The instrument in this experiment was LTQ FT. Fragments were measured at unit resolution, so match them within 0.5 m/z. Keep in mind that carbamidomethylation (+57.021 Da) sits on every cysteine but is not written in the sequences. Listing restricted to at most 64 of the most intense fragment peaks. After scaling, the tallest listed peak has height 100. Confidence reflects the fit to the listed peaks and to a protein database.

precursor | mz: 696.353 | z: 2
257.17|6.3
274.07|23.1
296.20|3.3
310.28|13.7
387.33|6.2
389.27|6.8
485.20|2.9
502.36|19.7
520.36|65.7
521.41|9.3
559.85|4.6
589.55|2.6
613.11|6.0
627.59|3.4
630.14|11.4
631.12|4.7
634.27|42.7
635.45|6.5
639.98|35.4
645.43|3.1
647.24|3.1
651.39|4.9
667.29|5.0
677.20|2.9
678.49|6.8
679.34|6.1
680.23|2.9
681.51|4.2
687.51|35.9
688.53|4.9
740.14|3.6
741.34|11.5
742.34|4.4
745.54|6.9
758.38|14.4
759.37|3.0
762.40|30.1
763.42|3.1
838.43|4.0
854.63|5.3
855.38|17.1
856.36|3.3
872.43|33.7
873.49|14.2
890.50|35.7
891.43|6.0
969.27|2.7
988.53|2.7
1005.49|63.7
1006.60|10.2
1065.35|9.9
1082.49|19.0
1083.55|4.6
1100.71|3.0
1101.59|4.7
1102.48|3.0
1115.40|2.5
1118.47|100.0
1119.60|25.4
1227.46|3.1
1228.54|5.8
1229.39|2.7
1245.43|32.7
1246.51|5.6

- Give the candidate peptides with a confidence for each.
  ASDP[+15.9949]LM[+15.9949]SRDIVR
How sure: probable

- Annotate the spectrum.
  [(274.07, "b3 or y2"), (387.33, "y3"), (485.20, "y4-NH3"), (502.36, "y4"), (647.24, "b6"), (687.51, "precursor-H2O++"), (745.54, "y6"), (872.43, "b8-H2O"), (873.49, "b8-H2O iso1"), (890.50, "b8"), (891.43, "b8 iso1"), (1005.49, "y8"), (1006.60, "y8 iso1"), (1118.47, "y9 or b10")]

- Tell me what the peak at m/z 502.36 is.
  m/z 502.36: y4, the last 4 residues (DIVR), charge 1+.

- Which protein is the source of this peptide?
  Rap guanine nucleotide exchange factor 2 (RAPGEF2, Q9Y4G8), residues 97 to 108.

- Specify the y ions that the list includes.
  y3, y4, y6 and y8.

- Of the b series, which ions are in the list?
  b6 and b8.